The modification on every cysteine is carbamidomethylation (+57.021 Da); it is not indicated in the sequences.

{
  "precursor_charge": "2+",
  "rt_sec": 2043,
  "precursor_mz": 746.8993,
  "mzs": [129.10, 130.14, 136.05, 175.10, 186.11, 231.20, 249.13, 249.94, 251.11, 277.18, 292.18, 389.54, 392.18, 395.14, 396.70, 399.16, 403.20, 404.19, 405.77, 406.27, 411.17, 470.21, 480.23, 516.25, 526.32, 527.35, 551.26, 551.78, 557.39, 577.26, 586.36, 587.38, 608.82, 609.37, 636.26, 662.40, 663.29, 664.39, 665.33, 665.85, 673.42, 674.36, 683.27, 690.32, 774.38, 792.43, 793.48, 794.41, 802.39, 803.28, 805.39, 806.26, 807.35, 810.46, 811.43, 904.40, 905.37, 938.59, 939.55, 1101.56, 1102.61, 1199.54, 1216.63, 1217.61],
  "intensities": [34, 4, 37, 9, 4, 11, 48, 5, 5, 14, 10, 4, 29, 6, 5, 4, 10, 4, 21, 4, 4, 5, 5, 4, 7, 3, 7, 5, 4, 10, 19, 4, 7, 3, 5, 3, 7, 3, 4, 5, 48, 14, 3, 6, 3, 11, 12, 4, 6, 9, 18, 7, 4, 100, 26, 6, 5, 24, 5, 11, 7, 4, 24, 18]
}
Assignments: 175.10 y1, 249.13 a2, 277.18 b2, 392.18 b3, 399.16 y3-17, 405.77 y7^2+, 551.26 y9^2+, 586.36 y5, 587.38 y5 isotope, 608.82 y10^2+, 673.42 y6, 674.36 y6 isotope, 683.27 b5, 792.43 y7-18 or a6, 793.48 y7-17, 794.41 y7-17 isotope, 802.39 b6-18, 803.28 b6-17, 810.46 y7, 811.43 y7 isotope, 938.59 y8, 939.55 y8 isotope, 1101.56 y9, 1102.61 y9 isotope, 1199.54 y10-17, 1216.63 y10, 1217.61 y10 isotope
Top candidate: YIDYKHSGLLQR (99%)
Modified residues: none; Monoisotopic mass: 1491.7834 Da; Precursor mass error: +0.4 ppm; Explained intensity: 64%; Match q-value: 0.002; Protein: Small ribosomal subunit protein bS18c (rps18, O20032); Taxon: Chlamydomonas reinhardtii; Residues whose order the peaks leave open: Y1-I2, G8-Q11

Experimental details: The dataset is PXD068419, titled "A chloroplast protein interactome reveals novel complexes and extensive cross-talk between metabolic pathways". Sample source (organism): Chlamydomonas reinhardtii. Affinity purification-mass spectrometry of Venus-3xFLAG-tagged chloroplast proteins in Chlamydomonas reinhardtii was used to map chloroplast protein-protein interactions. Each tagged bait line was purified twice from independently grown cultures, and co-purifying proteins were identified by LC-MS/MS. Sample conditions: material: cells; genotype: expressing Venus-3xFLAG-tagged chloroplast protein; treatment: anti-FLAG affinity purification; medium: TP medium, air bubbling, 150 umol photons m-2 s-1 light; extract: FLAG pull-down eluate, in-gel tryptic digest. The protease used was trypsin. Tandem mass spectra were obtained on Orbitrap Fusion Lumos. Low-resolution MS/MS; allow 0.5 m/z on fragment masses.